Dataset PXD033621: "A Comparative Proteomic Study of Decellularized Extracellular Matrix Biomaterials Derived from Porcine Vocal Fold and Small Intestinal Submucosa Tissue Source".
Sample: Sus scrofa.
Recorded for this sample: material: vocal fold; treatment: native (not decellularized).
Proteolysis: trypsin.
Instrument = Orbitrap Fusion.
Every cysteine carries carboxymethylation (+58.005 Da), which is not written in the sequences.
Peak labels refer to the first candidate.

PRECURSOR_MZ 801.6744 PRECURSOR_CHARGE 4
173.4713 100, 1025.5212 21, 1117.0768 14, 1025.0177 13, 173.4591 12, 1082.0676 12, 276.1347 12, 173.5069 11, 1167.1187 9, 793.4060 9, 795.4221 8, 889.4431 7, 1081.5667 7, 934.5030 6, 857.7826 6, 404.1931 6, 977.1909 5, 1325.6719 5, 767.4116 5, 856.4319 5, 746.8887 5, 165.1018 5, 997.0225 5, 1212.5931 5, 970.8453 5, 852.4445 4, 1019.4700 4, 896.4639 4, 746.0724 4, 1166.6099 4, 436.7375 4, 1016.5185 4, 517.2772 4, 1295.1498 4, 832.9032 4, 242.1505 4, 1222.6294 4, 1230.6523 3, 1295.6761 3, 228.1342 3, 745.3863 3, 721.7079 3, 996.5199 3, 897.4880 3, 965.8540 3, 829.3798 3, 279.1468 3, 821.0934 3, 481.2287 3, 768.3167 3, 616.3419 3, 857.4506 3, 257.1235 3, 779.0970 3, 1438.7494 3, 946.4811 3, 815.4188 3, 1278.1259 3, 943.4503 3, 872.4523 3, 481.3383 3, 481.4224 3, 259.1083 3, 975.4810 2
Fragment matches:
y7	795.4221
y14++	832.9032
y15++	889.4431
y17++	996.5199
y18++	1025.0177
y19++	1081.5667
y20++	1117.0768
y21++	1166.6099
y22++	1230.6523
y24+++	896.4639
b2	276.1347
b3	404.1931
b4	517.2772
b5	616.3419
b7	872.4523
y4-NH3	481.2287
y18-NH3++	1016.5185
b2-NH3	259.1083
b9-NH3	1025.5212
int ALG	242.1505
y17++ M+1	997.0225
y19++ M+1	1082.0676
y21++ M+1	1167.1187
Rank 1: FQQLVQQVALGTLLHCQSLKDPLSTYSK [0.90]
Chemical formula: C143H231N37O44S | Calculated monoisotopic mass: 3202.6696 Da | Precursor error: -0.4 ppm | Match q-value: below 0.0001 | Protein's organism: Sus scrofa | Order taken from the database: F1-Q2, T12-L13, H15-D21, P22-K28